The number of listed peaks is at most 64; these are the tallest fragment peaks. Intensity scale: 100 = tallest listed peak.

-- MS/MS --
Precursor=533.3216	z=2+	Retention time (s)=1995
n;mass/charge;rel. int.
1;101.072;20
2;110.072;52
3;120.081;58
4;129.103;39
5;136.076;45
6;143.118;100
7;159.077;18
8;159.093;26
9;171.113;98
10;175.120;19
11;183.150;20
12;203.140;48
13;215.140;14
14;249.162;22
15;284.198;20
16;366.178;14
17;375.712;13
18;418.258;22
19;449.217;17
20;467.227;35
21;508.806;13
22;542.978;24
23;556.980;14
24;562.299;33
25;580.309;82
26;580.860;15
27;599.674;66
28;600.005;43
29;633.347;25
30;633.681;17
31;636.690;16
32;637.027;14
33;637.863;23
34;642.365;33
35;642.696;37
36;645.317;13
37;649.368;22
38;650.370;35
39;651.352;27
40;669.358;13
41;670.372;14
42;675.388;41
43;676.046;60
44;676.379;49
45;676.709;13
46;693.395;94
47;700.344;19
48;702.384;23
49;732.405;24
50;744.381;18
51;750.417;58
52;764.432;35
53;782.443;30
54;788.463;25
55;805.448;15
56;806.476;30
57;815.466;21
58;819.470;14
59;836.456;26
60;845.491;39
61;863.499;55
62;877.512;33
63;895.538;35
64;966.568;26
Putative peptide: VAILDHTLLA
Confidence in the match: 0.99
Molecular formula: C49H84N12O14
Calculated monoisotopic mass: 1064.6230 Da
Neutral mass: 1064.629 Da
Stretches of unproven order: D5-H6, L9-A10
Explained peaks: 110.07 is immonium H, 143.12 is a2, 171.11 is b2, 203.14 is y2, 284.20 is b3, 366.18 is int(LDH), 375.71 is b7^2, 467.23 is int(LDHT), 649.37 is b6, 651.35 is y6-H2O, 669.36 is y6, 732.41 is b7-H2O, 750.42 is b7, 764.43 is y7-H2O, 782.44 is y7, 845.49 is b8-H2O, 863.50 is b8, 877.51 is y8-H2O, 966.57 is y9

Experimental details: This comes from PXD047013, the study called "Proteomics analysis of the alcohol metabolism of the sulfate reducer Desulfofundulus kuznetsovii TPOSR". The specimen is from Desulfofundulus sp. TPOSR. Experimental condition: strain: TPOSR (DSM 110707); genome: GCF_011393055.1; material: cells; treatment: lactate (20 mM) as electron donor; time: mid-exponential phase. Peptides were generated by digestion with trypsin. Peptides were fragmented with HCD and the spectra were recorded on Orbitrap Exploris 480.